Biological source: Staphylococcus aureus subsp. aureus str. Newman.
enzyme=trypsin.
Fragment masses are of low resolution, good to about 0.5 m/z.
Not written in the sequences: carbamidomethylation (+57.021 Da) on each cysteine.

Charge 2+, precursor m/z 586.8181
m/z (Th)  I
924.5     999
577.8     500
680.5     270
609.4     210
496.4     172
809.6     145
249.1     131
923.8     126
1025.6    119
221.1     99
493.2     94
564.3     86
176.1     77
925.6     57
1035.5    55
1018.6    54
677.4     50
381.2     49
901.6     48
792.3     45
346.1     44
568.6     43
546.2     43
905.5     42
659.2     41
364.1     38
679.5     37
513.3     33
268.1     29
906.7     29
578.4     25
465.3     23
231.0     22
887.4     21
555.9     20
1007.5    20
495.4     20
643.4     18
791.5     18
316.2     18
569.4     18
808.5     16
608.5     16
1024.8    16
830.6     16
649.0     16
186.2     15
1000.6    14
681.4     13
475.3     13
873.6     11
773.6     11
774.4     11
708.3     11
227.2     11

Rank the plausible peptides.
* FTDEALDILK(+8.01), 0.99

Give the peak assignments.
268.1  y2
381.2  y3
496.4  y4
609.4  y5
680.5  y6
809.6  y7
924.5  y8
1025.6  y9
513.3  y9(2+)
249.1  b2
364.1  b3
493.2  b4
564.3  b5
677.4  b6
792.3  b7
905.5  b8
1018.6  b9
231.0  b2-H2O
346.1  b3-H2O
546.2  b5-H2O
659.2  b6-H2O
887.4  b8-H2O
221.1  a2
465.3  a4
577.8  p-H2O(2+)
681.4  y6 M+1
925.6  y8 M+1